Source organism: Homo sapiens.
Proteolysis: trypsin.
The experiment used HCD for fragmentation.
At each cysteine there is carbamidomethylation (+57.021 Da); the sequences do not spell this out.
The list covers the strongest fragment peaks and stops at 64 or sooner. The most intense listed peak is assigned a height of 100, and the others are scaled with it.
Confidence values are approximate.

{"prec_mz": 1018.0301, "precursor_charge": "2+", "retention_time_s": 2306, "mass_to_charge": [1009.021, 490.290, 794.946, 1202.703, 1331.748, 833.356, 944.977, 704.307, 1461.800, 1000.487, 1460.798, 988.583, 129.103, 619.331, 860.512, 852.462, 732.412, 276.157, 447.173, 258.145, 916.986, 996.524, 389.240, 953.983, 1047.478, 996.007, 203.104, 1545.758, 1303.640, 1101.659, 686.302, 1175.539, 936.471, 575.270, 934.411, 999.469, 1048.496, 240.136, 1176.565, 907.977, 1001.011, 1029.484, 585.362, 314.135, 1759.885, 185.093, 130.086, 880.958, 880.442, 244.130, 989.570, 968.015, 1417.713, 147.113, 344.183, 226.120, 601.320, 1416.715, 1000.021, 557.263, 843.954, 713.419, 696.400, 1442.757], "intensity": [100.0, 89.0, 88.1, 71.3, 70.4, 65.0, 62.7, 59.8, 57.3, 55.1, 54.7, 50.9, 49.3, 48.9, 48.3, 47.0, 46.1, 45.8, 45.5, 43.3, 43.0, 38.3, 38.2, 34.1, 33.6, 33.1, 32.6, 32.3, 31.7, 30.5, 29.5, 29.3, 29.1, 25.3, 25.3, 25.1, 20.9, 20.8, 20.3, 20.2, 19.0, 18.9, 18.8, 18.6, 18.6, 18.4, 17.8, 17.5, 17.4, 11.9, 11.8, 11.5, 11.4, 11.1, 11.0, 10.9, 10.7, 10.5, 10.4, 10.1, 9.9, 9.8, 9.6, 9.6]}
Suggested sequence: TTEDKEETIQKLETLEK
Est. probability: 99%
Mods: none
Elemental formula: C86H147N21O35
Theoretical neutral mass: 2034.0368 Da
Backbone bonds with an ion: 15 of 16
Protein's organism: Homo sapiens
Fragment matches: 147.11 y1 +K; 276.16 y2 +E; 389.24 y3 +L; 490.29 y4 +T; 619.33 y5 +E; 732.41 y6 +L; 860.51 y7 +K; 988.58 y8 +Q; 1101.66 y9 +I; 1202.70 y10 +T; 1331.75 y11 +E; 1460.80 y12 +E; 794.95 y13^2 +K; 852.46 y14^2 +D; 916.99 y15^2 +E; 203.10 b2 +TT; 447.17 b4 +ED; 575.27 b5 +K; 704.31 b6 +E; 833.36 b7 +E; 934.41 b8 +T; 1047.48 b9 +I; 1175.54 b10 +Q; 1303.64 b11 +K; 1416.72 b12 +L; 1545.76 b13 +E; 1759.89 b15 +TL; 880.44 b15^2; 944.98 b16^2 +E; 129.10 y1-H2O; 130.09 y1-NH3; 258.15 y2-H2O; 601.32 y5-H2O; 1442.76 y12-H2O; 843.95 y14-NH3^2; 907.98 y15-H2O^2; 185.09 b2-H2O; 314.14 b3-H2O; 557.26 b5-H2O; 686.30 b6-H2O; 1029.48 b9-H2O; 936.47 b16-NH3^2; 1009.02 prec-H2O^2; 244.13 int DK; 344.18 int ETI; 1417.71 b12 13C; 1461.80 y12 13C